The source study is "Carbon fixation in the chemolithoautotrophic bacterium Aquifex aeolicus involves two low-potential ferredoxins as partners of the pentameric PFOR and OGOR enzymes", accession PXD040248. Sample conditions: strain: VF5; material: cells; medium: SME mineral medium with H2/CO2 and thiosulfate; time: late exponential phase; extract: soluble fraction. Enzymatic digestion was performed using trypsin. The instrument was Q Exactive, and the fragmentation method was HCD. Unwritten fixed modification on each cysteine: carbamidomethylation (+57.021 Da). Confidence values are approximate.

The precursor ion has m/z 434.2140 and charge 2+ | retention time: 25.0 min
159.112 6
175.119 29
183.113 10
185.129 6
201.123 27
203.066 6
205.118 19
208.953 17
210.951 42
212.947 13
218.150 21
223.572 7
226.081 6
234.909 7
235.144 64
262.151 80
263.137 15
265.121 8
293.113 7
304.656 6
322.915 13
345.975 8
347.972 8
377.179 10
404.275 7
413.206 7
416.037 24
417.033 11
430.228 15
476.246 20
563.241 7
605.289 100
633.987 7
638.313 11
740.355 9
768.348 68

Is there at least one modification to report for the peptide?
Modifications to report: none.

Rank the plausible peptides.
VYEVDSR
Assignment confidence: secure, 99%

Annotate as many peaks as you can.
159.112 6 ?
175.119 29 y1
183.113 10 ?
185.129 6 ?
201.123 27 ?
203.066 6 int DS
205.118 19 ?
208.953 17 ?
210.951 42 ?
212.947 13 ?
218.150 21 ?
223.572 7 ?
226.081 6 ?
234.909 7 ?
235.144 64 a2
262.151 80 y2
263.137 15 b2
265.121 8 ?
293.113 7 int YE
304.656 6 ?
322.915 13 ?
345.975 8 ?
347.972 8 ?
377.179 10 y3
404.275 7 ?
413.206 7 ?
416.037 24 ?
417.033 11 ?
430.228 15 ?
476.246 20 y4
563.241 7 ?
605.289 100 y5
633.987 7 ?
638.313 11 ?
740.355 9 ?
768.348 68 y6

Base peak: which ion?
The signal at m/z 605.289 corresponds to y5, namely the last 5 residues (EVDSR), charge 1+.

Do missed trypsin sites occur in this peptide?
Zero missed sites.